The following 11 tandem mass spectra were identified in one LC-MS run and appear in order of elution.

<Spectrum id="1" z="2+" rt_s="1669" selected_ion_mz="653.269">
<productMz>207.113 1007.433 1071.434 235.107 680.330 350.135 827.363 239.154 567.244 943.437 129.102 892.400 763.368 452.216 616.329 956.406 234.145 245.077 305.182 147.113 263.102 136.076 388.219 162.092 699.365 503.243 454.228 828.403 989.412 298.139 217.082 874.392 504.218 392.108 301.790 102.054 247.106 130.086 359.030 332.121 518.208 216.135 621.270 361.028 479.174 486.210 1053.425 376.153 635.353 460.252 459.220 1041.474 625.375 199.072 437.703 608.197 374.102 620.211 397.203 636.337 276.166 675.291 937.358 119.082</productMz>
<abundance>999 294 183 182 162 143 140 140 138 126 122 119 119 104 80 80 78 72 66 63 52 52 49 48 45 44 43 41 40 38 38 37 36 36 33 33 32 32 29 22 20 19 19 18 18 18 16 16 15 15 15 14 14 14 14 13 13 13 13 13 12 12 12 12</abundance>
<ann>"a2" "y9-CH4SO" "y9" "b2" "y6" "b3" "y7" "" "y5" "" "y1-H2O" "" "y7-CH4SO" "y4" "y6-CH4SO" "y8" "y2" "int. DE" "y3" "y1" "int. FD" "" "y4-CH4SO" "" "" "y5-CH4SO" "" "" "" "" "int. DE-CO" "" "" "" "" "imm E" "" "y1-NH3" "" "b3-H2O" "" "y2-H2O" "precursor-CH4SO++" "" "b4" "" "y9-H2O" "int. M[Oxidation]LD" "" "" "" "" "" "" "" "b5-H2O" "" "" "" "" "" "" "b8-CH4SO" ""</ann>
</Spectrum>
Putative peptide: SFDEM[Oxidation]LDM[Oxidation]ASK
Reliability: near certain, 99%
Elemental formula: C53H84N12O22S2 | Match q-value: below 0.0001 | Observed mass: 1304.523 Da

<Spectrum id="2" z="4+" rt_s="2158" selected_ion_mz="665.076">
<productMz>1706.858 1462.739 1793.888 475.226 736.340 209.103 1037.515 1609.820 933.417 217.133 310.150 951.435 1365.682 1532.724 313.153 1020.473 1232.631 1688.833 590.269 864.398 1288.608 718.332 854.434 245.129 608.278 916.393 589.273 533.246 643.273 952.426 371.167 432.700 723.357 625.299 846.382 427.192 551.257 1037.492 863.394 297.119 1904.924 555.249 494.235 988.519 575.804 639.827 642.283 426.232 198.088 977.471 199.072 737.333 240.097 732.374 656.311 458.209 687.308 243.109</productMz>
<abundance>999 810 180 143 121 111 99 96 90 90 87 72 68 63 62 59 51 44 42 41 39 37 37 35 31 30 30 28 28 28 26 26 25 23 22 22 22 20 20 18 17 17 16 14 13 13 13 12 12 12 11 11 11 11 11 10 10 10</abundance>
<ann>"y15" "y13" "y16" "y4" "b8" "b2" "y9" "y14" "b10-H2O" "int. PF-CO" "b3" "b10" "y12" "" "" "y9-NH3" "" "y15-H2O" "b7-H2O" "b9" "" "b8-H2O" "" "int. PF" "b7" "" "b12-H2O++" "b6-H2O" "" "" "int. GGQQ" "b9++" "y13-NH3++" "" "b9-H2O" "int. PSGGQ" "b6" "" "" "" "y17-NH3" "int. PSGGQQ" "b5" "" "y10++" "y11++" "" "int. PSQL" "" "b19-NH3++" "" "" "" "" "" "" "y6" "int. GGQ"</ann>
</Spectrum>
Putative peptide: AHTPSGGQQSPFPSQLPPRPDANDR
Reliability: near certain, 98%
Elemental formula: C113H173N37O38 | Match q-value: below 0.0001 | Observed mass: 2656.275 Da

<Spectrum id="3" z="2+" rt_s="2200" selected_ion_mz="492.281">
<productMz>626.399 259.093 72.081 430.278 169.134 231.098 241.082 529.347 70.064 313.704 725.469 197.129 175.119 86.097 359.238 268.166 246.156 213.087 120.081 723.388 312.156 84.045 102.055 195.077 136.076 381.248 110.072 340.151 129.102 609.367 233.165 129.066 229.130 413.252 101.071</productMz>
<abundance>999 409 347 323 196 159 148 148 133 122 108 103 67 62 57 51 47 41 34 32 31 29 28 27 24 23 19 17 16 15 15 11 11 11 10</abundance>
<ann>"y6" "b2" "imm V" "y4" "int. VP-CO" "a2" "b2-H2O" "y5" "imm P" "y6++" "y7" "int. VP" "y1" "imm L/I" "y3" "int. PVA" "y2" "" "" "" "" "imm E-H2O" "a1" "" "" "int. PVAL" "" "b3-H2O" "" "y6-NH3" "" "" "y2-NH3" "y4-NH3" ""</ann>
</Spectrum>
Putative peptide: EEVPVALAR
Reliability: near certain, 99%
Elemental formula: C43H74N12O14 | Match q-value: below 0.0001 | Observed mass: 982.547 Da

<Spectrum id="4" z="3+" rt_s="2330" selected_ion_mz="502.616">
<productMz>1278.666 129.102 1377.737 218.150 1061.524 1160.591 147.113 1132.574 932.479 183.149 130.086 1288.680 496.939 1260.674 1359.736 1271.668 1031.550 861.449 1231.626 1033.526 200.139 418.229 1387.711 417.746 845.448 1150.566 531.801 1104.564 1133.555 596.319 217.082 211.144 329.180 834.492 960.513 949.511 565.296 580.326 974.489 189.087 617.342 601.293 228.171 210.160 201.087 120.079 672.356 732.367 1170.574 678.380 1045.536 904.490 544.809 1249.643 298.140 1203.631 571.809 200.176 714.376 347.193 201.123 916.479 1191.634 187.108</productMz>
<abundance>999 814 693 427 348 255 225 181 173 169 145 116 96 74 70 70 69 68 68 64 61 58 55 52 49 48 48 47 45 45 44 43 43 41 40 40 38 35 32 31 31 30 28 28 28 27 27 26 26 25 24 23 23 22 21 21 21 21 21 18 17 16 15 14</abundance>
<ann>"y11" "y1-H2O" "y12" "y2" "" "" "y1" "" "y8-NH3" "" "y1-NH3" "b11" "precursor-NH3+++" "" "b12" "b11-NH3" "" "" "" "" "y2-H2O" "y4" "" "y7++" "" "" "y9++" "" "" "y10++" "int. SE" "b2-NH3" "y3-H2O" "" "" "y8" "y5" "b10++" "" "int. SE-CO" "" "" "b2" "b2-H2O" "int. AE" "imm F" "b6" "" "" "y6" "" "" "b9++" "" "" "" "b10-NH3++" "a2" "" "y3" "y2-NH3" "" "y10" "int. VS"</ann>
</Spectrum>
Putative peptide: KVSEIDRLFAEAK
Reliability: near certain, 99%
Elemental formula: C67H112N18O21 | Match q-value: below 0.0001 | Observed mass: 1504.826 Da

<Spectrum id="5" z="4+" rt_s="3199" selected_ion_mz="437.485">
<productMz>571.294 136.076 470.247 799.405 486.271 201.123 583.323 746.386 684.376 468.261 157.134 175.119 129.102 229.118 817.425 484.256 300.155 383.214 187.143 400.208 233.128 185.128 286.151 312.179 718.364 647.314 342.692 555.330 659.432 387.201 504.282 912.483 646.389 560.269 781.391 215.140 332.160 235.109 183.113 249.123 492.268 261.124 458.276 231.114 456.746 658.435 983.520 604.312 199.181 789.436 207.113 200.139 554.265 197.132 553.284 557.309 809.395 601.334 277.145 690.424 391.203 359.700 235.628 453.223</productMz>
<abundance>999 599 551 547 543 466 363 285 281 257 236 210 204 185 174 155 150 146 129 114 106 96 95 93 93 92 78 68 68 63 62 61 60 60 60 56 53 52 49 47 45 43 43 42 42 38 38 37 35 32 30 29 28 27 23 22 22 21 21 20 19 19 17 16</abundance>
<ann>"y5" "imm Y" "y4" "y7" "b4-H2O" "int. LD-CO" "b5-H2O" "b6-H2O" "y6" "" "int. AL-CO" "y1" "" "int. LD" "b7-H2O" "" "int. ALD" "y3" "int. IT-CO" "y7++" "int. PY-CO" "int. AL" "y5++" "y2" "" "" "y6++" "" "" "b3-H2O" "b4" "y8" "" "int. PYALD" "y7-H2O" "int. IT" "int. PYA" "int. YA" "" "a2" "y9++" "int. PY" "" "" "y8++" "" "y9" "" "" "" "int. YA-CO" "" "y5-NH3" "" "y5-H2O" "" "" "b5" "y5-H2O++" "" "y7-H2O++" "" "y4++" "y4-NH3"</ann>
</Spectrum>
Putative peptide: EFKVPYALDITSAHR
Reliability: near certain, 99%
Elemental formula: C80H123N21O23 | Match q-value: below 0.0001 | Observed mass: 1745.911 Da

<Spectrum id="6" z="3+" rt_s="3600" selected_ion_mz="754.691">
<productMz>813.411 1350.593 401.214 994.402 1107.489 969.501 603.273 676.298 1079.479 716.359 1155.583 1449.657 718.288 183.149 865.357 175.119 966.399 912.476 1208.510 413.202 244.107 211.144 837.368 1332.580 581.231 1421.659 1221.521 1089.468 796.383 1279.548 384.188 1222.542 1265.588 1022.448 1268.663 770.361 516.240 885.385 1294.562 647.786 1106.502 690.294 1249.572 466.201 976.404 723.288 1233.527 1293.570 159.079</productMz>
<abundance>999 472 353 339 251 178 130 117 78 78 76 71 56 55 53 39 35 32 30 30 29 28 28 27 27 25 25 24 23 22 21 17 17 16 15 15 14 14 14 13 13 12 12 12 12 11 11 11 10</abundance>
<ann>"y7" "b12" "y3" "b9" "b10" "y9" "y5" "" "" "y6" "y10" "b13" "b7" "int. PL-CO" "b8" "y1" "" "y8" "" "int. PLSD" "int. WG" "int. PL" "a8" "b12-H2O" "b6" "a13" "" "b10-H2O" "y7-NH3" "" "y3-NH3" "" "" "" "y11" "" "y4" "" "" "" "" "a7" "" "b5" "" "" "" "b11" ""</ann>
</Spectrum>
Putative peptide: AAEGHDHFEIWGVPLSDPER
Reliability: near certain, 99%
Elemental formula: C101H144N28O32 | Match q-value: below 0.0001 | Observed mass: 2261.051 Da

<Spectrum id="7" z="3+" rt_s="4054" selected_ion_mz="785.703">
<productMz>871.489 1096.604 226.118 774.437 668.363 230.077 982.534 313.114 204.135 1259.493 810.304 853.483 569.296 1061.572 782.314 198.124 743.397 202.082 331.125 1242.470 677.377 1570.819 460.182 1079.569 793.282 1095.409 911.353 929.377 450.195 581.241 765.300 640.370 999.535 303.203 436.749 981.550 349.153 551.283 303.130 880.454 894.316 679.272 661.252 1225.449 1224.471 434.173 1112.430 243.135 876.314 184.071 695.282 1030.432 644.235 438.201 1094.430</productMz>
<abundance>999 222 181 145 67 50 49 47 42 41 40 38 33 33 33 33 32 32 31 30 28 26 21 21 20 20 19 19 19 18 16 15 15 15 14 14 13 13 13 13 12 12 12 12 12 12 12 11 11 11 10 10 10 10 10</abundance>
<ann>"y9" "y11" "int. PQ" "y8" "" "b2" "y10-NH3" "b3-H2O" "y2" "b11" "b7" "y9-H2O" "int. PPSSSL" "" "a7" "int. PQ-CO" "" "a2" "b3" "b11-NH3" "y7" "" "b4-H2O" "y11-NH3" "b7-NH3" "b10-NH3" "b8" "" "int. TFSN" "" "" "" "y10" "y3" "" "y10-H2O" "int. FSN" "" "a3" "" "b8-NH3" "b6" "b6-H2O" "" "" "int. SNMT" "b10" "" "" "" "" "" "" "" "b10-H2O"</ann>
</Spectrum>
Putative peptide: NDTFSNMTSNFPQPPSSSLVGK
Reliability: near certain, 99%
Elemental formula: C101H155N27O36S | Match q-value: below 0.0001 | Observed mass: 2354.087 Da

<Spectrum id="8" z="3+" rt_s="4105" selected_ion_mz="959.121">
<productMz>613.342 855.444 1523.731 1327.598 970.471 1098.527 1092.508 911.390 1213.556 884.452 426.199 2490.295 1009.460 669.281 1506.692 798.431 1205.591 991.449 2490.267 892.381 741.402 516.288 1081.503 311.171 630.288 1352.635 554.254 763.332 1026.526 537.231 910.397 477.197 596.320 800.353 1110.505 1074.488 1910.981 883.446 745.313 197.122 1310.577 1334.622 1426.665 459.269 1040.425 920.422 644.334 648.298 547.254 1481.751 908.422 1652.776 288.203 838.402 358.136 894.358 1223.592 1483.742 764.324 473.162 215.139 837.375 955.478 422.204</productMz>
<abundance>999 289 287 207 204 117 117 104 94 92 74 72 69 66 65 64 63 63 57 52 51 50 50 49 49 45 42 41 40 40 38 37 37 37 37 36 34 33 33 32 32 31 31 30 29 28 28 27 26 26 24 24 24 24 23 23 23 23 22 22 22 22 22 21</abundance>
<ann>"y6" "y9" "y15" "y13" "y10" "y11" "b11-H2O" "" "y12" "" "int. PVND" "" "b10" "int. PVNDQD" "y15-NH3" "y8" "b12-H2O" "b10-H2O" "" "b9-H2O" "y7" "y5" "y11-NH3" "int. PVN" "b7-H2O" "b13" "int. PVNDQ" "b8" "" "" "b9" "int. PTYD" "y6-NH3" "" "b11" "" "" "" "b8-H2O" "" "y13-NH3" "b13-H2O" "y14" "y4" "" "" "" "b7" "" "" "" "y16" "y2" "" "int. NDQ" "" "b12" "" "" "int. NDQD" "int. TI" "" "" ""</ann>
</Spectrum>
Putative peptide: TAGGPTYDFVTIEPVNDQDGGQPGGNIR
Reliability: near certain, 99%
Elemental formula: C123H187N35O45 | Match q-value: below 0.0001 | Observed mass: 2874.341 Da

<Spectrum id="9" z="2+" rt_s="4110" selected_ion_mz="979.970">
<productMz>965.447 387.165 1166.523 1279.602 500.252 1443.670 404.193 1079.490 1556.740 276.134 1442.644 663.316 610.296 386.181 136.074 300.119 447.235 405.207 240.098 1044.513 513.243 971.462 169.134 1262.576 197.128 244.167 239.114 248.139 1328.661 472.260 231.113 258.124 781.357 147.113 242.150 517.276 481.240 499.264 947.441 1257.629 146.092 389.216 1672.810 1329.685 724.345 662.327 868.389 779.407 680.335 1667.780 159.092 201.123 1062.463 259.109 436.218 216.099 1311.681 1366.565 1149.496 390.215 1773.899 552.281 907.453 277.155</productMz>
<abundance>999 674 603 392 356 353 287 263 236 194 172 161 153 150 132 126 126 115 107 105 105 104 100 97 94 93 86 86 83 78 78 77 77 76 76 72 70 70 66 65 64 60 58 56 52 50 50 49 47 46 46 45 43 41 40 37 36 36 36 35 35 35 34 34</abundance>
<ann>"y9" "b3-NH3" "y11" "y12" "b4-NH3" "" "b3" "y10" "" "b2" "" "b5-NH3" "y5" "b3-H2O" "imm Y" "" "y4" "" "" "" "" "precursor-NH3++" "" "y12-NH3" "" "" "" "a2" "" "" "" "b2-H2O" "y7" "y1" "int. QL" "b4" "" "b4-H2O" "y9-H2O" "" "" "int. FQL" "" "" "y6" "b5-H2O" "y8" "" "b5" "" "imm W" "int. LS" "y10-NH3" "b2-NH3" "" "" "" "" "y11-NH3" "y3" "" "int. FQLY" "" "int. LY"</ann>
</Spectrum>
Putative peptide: QFQLYLSNPSGNYGGWK
Reliability: near certain, 99%
Elemental formula: C91H127N23O26 | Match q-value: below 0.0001 | Observed mass: 1957.925 Da

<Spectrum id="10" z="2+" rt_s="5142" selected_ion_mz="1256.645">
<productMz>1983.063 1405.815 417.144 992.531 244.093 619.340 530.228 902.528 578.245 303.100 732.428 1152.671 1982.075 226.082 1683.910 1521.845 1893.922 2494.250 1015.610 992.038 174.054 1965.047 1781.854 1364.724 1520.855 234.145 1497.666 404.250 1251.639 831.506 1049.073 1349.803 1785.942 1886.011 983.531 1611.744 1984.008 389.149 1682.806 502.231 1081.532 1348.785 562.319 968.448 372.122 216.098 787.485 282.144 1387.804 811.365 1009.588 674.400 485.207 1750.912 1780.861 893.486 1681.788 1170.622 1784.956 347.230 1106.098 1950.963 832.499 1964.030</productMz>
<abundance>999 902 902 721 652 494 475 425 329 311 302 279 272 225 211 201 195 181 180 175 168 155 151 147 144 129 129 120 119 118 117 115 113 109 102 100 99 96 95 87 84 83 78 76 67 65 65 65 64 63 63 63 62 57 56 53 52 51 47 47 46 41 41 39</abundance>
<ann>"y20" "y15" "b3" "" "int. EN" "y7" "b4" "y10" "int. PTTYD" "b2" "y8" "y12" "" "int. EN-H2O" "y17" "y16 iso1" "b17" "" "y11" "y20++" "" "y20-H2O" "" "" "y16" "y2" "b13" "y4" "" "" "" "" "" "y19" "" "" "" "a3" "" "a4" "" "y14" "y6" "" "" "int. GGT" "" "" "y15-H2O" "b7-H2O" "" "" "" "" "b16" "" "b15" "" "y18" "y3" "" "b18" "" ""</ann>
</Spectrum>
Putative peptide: [Acetyl]-MENLPTTYDGPVHIAVIGGTGLSK
Reliability: near certain, 99%
Elemental formula: C111H178N28O36S | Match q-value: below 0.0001 | Observed mass: 2511.275 Da

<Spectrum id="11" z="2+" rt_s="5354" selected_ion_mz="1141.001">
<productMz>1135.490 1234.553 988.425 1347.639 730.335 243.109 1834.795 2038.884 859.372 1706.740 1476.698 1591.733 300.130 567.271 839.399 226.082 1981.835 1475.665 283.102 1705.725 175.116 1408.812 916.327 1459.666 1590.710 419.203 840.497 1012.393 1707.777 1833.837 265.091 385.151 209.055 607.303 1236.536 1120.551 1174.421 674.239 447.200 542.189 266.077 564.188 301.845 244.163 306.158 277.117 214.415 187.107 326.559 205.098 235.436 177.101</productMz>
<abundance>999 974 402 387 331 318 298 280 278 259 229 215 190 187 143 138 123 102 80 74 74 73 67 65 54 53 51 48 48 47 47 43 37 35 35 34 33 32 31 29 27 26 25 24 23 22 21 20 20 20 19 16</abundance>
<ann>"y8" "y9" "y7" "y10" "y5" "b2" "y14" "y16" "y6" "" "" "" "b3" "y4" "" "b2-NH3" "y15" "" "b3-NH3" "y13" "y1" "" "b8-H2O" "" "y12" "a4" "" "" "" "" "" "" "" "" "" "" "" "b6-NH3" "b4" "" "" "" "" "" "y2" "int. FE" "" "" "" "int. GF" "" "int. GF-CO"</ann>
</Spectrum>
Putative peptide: NQGFEDDQIVFEEYFNMR
Reliability: near certain, 99%
Elemental formula: C101H141N25O34S | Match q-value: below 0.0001 | Observed mass: 2279.987 Da

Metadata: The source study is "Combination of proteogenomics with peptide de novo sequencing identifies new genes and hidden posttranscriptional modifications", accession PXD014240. Sample source (organism): Sordaria macrospora. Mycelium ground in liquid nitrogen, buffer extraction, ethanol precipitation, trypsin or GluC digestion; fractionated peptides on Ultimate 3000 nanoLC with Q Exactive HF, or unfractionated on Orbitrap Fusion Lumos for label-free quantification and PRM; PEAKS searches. Sample conditions: strain: R19027 (wild type); genotype: wild type; genome: PRJNA391581; material: mycelium; time: 7 days; medium: BMM liquid medium; method: trypsin digestion, pH 8. The enzyme used for digestion was trypsin.